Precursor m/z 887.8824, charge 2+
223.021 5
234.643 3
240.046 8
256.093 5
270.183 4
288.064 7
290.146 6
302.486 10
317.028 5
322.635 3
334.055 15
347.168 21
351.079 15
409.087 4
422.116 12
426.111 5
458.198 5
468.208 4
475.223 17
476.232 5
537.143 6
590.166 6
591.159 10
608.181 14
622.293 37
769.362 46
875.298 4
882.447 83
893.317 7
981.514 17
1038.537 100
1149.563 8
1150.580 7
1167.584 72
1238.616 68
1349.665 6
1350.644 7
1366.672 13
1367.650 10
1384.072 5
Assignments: 290.146 (y2 +DR), 347.168 (y3 +G), 475.223 (y4 +Q), 622.293 (y5 +F), 769.362 (y6 +F), 882.447 (y7 +L), 981.514 (y8 +V), 1038.537 (y9 +G), 1167.584 (y10 +E), 1238.616 (y11 +A), 1366.672 (y12 +Q), 409.087 (b3 +GEC[Cysteinyl]), 537.143 (b4 +Q), 608.181 (b5 +A), 893.317 (b8 +EGV), 458.198 (y4-NH3), 1149.563 (y10-H2O), 590.166 (b5-H2O), 591.159 (b5-NH3), 875.298 (b8-H2O), 270.183 (GVL internal), 351.079 (C[Cysteinyl]Q internal), 422.116 (C[Cysteinyl]QA internal)
Potential peptides:
1. GEC[Cysteinyl]QAEGVLFFQGDR, 85%
PTMs: cysteinylation on C3
Explained intensity: 84%
Source protein: Hemopexin (HPX, P02790)
Location: 152-166
Taxon: Homo sapiens
Measured neutral mass: 1773.750 Da
Order not shown by the fragments: G1-C3, D14-R15

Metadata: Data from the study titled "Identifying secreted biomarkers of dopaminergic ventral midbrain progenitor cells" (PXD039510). Organism(s): Homo sapiens. Sample details: method: label-free LC-MS/MS, Q Exactive HF-X. Peptides were generated by digestion with trypsin. Tandem mass spectra were obtained by HCD.